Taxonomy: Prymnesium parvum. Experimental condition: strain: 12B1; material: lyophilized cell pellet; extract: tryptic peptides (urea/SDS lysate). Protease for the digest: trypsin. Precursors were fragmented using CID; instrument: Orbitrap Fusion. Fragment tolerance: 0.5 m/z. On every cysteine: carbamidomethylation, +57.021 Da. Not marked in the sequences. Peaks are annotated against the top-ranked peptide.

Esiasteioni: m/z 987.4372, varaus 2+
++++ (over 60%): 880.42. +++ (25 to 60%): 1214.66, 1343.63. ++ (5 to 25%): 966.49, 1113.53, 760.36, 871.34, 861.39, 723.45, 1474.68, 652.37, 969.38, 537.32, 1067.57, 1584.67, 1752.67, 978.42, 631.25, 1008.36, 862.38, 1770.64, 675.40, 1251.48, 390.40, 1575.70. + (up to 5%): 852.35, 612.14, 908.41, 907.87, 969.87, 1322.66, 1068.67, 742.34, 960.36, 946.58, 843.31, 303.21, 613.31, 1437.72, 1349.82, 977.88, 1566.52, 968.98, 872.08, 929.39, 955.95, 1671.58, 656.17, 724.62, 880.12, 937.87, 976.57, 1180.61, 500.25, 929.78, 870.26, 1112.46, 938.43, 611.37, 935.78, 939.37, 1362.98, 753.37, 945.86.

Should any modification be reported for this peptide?
No.

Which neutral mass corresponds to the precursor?
With 1.00728 as the proton mass, (m/z − 1.00728) × 2 = 1972.860 Da.

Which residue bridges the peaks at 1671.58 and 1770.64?
Observed 99.06, residue mass 99.07, matched to valine (V).

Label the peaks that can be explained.
y3 303.21
y4 390.40
y5 537.32
y6 652.37
y7 723.45
y8 852.35
y9 966.49
y10 1113.53
y11 1214.66
y12 1343.63
y13 1474.68
y14 1575.70
y16 2+ 880.42
y17 2+ 937.87
b5 500.25
b6 631.25
b7 760.36
b8 861.39
b9 1008.36
b11 1251.48
b12 1322.66
b13 1437.72
b14 1584.67
b15 1671.58
b16 1770.64
y16-H2O 2+ 871.34
b7-H2O 742.34
b8-H2O 843.31
b16-H2O 1752.67
precursor-H2O 2+ 978.42
y7 13C 724.62
b8 13C 862.38

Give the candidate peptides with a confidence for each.
VDPSTMETFNEADFSVGK
Confidence: confident
Alternative assignments: none

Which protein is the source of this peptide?
EF-hand domain-containing protein 1 (AB1Y20_007669, A0AB34IVV9), residues 363 to 380.

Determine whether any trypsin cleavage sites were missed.
No site was missed.